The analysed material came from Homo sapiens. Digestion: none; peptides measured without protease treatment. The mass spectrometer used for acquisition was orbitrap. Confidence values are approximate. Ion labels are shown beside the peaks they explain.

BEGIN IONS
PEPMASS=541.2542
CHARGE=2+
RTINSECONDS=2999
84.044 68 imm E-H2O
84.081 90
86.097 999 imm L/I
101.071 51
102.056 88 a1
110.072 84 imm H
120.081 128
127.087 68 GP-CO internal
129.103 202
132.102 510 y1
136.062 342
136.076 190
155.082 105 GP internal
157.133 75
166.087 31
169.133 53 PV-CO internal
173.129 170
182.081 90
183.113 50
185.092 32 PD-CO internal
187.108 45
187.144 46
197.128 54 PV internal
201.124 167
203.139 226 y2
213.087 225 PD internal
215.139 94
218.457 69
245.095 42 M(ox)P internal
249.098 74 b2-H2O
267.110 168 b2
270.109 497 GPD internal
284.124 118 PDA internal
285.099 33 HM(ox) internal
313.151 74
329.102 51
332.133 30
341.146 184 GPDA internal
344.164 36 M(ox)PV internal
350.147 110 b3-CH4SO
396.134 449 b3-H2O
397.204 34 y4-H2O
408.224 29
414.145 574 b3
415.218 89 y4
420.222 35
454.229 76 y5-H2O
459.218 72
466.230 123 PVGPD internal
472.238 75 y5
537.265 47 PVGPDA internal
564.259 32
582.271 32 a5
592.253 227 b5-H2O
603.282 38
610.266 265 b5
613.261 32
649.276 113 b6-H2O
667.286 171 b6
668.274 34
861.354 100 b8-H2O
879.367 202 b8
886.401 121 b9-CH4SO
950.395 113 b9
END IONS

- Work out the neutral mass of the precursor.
  Neutral mass = 2 × (m/z − 1.00728) = 1080.494 Da.

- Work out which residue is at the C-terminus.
  Leucine or isoleucine [L/I].

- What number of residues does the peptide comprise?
  It has 10 residues.

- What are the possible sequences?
  EHM(ox)PVGPDAI, probability 99%

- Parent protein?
  Large proline-rich protein BAG6 (BAG6, P46379), residues 927 to 936.